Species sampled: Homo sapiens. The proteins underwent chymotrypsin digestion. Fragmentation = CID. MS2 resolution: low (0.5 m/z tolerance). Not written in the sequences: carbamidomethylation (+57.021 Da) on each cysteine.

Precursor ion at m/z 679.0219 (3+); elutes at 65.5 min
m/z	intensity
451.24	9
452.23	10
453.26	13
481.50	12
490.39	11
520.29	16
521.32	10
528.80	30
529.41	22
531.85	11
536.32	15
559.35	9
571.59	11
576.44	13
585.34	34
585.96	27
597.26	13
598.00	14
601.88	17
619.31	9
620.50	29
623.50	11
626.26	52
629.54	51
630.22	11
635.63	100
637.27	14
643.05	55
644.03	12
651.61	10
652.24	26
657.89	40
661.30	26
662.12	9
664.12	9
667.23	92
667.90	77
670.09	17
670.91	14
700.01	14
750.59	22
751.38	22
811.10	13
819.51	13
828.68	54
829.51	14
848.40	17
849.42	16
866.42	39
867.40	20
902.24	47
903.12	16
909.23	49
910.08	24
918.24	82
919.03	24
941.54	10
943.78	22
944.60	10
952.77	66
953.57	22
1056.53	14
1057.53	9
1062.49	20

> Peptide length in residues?
A total of 18 residues.

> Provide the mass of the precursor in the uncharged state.
Evaluating 3 × (m/z − 1.00728) gives 2034.044 Da.

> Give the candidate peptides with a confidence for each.
TVGNNKTLLDIDNTRM(+15.99)TL
Probability: 0.99

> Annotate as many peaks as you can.
536.32 = y4, 637.27 = y5, 866.42 = y7, 918.24 = y16 2+, 941.54 = b9, 1056.53 = b10, 528.80 = b10 2+, 585.34 = b11 2+, 643.05 = b12 2+, 700.01 = b13 2+, 750.59 = b14 2+, 828.68 = b15 2+, 902.24 = b16 2+, 952.77 = b17 2+, 635.63 = b17 3+, 848.40 = y7-H2O, 597.26 = b6-NH3, 867.40 = y7 iso1, 1057.53 = b10 iso1

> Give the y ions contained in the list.
y4, y5, y7 and y16.

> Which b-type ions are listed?
b9, b10, b11, b12, b13, b14, b15, b16 and b17.